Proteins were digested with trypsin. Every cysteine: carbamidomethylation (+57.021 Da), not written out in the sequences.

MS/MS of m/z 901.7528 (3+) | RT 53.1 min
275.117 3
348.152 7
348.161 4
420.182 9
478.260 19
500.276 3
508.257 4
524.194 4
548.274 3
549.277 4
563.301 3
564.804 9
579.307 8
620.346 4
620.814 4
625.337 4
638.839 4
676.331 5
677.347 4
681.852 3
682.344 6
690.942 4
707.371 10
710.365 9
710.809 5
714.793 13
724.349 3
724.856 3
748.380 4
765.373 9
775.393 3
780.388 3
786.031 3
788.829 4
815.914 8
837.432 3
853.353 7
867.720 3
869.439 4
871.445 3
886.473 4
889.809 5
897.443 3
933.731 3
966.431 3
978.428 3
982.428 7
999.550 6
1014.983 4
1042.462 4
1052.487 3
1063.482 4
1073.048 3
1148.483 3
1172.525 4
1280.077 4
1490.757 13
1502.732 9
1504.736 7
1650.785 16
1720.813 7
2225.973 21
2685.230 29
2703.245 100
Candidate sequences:
  GSQFKQPLLEFSGACAGCGETPYAK (99%)
Modifications: only the fixed ones
Chemical formula: C118H179N31O38S2
Theoretical neutral mass: 2702.2469 Da
Neutral mass: 2702.237 Da
Order taken from the database: G1-S2, Q3-F4, P7-L8, G17-C18, G19-E20, P22-K25
Identified fragments:
  420.182 b_4
  478.260 y_4
  500.276 b_9^2
  548.274 b_5
  564.804 b_10^2
  579.307 y_5
  676.331 b_6
  681.852 b_12^2
  710.365 b_13^2
  714.793 y_14^2
  765.373 y_7
  869.439 b_8-NH3
  886.473 b_8
  982.428 y_9
  999.550 b_9
  1280.077 y_23^2
  1490.757 b_14
  1650.785 b_15
  2225.973 b_21
  2703.245 prec